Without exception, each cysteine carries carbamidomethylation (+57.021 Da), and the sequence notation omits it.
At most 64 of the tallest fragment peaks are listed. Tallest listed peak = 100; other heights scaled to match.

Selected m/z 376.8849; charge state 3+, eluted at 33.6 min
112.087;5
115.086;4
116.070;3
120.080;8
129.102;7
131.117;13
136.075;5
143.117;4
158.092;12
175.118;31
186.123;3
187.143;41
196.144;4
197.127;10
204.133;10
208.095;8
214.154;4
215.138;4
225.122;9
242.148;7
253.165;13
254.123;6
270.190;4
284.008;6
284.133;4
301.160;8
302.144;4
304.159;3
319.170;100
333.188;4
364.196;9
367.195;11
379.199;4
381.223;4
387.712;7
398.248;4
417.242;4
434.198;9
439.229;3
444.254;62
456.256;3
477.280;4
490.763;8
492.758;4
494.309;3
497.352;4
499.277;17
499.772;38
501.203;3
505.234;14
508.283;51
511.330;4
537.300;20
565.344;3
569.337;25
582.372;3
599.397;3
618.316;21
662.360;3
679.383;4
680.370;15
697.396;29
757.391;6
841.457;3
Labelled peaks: 175.118 y1 +R; 319.170 y3 +GS; 434.198 y4 +D; 505.234 y5 +A; 618.316 y6 +L; 387.712 y7^2 +R; 444.254 y8^2 +I; 508.283 y9^2 +Q; 242.148 b2 +IQ; 511.330 b4 +IR; 158.092 y1-NH3; 301.160 y3-H2O; 302.144 y3-NH3; 757.391 y7-NH3; 379.199 y7-NH3^2; 499.277 y9-H2O^2; 499.772 y9-NH3^2; 225.122 b2-NH3; 494.309 b4-NH3; 214.154 a2; 270.190 int IR; 398.248 int QIR; 456.256 int RLAD; 112.087 imm(R-NH3)
Suggested sequence: IQIRLADGSR, high, 99%
Calculated mass: 1127.6411 Da
Share of listed intensity explained: 57%
Order not fixed by the main ion series: G8-S9

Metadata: Source species: Homo sapiens. The protease used was trypsin. The data were collected using HCD fragmentation.